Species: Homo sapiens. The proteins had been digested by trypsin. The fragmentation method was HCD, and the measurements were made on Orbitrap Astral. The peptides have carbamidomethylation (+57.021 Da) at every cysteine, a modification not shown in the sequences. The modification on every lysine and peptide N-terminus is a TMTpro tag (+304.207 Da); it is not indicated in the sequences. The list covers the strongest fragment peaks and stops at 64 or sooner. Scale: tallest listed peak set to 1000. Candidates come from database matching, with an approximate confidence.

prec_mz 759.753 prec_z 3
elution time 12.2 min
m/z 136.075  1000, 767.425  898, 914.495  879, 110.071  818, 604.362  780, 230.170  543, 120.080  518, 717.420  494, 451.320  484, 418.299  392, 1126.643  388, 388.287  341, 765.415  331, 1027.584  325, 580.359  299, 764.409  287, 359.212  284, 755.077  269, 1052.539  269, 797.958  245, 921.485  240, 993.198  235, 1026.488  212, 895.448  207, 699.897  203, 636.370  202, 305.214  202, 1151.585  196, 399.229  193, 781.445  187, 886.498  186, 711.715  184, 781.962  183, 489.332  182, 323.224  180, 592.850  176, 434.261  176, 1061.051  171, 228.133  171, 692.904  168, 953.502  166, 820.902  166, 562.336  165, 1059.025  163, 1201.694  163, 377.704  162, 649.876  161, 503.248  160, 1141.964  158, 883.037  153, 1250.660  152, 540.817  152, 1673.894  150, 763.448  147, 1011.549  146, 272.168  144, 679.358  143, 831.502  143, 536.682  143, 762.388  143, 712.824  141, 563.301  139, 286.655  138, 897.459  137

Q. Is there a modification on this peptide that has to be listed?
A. No reportable modification.

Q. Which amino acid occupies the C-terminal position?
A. Lysine, written K.

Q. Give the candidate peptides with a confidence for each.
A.
- LADYFIVVGYDHEK (prob. 99%)

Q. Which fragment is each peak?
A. immonium H 110.071, immonium F 120.080, immonium Y 136.075, tag ion 305.214, y3 2+ 359.212, b1 418.299, y1 451.320, b2 489.332, y2 580.359, b3 604.362, y3 717.420, b4 767.425, a5 886.498, b5 914.495, y13-H2O 2+ 921.485, b6 1027.584, y6 1052.539, b7 1126.643, y7 1151.585, y8 1250.660, y11 1673.894

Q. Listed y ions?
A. y1, y2, y3, y6, y7, y8 and y11.

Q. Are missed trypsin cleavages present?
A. Zero missed sites.

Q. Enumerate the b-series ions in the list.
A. b1, b2, b3, b4, b5, b6 and b7.

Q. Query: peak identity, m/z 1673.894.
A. At m/z 1673.894: y11, corresponding to the last 11 residues (YFIVVGYDHEK), charge 1+.